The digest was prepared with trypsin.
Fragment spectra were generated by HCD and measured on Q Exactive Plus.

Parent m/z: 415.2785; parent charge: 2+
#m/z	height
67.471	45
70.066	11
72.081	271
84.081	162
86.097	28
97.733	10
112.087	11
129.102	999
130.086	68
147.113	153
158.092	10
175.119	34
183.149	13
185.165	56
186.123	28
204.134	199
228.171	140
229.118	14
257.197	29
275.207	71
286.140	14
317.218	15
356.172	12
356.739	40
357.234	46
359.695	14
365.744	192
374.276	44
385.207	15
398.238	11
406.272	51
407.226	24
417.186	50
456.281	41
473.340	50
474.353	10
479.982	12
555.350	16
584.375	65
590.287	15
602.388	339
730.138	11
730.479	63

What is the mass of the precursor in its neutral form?
In daltons, 828.542, from (m/z − 1.00728) × 2.

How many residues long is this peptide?
7 residues in total.

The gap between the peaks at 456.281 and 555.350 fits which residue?
Gap of 99.069 observed, consistent with residue mass 99.068 for valine (V).

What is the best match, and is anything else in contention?
1) VKEVVKK: 0.98

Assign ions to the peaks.
147.113 (y1) | 275.207 (y2) | 374.276 (y3) | 473.340 (y4) | 602.388 (y5) | 730.479 (y6) | 365.744 (y6^2) | 228.171 (b2) | 456.281 (b4) | 555.350 (b5) | 129.102 (y1-H2O) | 130.086 (y1-NH3) | 257.197 (y2-H2O) | 584.375 (y5-H2O) | 356.739 (y6-H2O^2) | 357.234 (y6-NH3^2) | 406.272 (precursor-H2O^2) | 229.118 (EV internal) | 72.081 (Imm-V) | 84.081 (Imm-K-NH3)

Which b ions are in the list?
b2, b4 and b5.

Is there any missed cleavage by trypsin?
2; cleavage was missed after K2 and K6.

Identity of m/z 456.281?
The identity of the m/z 456.281 peak is b4: the first 4 residues (VKEV), charge 1+.

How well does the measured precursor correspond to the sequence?
We calculate m/z 415.2789, so the error is -1.0 ppm.